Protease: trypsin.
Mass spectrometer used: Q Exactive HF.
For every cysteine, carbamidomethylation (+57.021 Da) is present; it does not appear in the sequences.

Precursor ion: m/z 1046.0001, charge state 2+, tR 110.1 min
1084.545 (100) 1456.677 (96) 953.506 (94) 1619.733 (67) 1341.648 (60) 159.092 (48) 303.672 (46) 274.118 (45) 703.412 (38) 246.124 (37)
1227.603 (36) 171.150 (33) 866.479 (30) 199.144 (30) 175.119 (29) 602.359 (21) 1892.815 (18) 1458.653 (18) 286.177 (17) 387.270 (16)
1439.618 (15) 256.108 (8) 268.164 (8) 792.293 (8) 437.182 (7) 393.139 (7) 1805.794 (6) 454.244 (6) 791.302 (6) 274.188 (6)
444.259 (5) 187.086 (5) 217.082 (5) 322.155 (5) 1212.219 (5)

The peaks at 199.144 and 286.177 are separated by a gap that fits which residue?
The interval measures 87.033 and matches serine (S), residue mass 87.032.

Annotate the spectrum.
mz,ion
175.119,y1 +R
274.188,y2 +V
387.270,y3 +L
602.359,y5 +SQ
703.412,y6 +T
866.479,y7 +Y
953.506,y8 +S
1084.545,y9 +M
1227.603,y10 +E[Methyl]
1341.648,y11 +N
1456.677,y12 +D
1619.733,y13 +Y
1805.794,y14 +W
1892.815,y15 +S
199.144,b2 +VV
286.177,b3 +S
268.164,b3-H2O
454.244,b4-H2O
171.150,a2
246.124,internal SW-CO
256.108,internal SW-H2O
274.118,internal SW
393.139,internal YDN
437.182,internal SWY
159.092,W immonium

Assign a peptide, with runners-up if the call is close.
VVSWYDNE[Methyl]MSYTSQLVR - probable

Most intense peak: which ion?
The m/z 1084.545 peak is y9, meaning the last 9 residues (MSYTSQLVR), charge 1+.